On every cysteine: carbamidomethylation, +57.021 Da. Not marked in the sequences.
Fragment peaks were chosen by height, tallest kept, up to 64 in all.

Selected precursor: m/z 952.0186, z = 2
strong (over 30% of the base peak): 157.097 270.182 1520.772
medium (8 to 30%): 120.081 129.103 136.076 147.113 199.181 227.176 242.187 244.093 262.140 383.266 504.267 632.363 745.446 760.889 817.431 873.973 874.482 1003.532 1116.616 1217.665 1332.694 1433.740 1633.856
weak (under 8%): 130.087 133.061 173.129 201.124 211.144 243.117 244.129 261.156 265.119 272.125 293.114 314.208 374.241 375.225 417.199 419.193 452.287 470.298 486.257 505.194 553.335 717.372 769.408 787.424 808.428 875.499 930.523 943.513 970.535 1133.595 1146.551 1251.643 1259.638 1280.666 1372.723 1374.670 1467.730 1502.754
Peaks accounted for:
147.113,y1 +K
262.140,y2 +D
375.225,y3 +I
504.267,y4 +E
632.363,y5 +K
745.446,y6 +L
874.482,y7 +E
1003.532,y8 +E
1116.616,y9 +L
1217.665,y10 +T
1332.694,y11 +D
1433.740,y12 +T
717.372,y12^2
1520.772,y13 +S
760.889,y13^2
1633.856,y14 +L
817.431,y14^2
873.973,y15^2 +I
157.097,b1 +[+43.0058]-L
270.182,b2 +I
383.266,b3 +L
470.298,b4 +S
787.424,b7 +TDT
130.087,y1-NH3
244.129,y2-H2O
486.257,y4-H2O
1502.754,y13-H2O
808.428,y14-H2O^2
452.287,b4-H2O
553.335,b5-H2O
769.408,b7-H2O
129.103,a1
242.187,a2
943.513,precursor-NH3^2
173.129,internal-LS-CO
199.181,internal-IL-CO
201.124,internal-LS
227.176,internal-IL
314.208,internal-ILS
417.199,internal-LSTD
Likeliest peptide: [+43.0058]-LILSTDTLEELKEIDK
Posterior probability: 99%
Modifications: carbamylation on the N-terminus
Molecular formula: C83H143N19O31
Calculated monoisotopic mass: 1902.0197 Da
Source protein: Ubiquinol-cytochrome c reductase complex assembly factor 2 (UQCC2, Q9BRT2)
Protein positions: 90-105
Species: Homo sapiens
Order taken from the database: none

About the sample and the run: Species of origin: Homo sapiens. Sample conditions: material: bladder tissue; method: LC-MS/MS, Q Exactive HF. The enzyme used for digestion was trypsin. MS/MS fragmentation: HCD.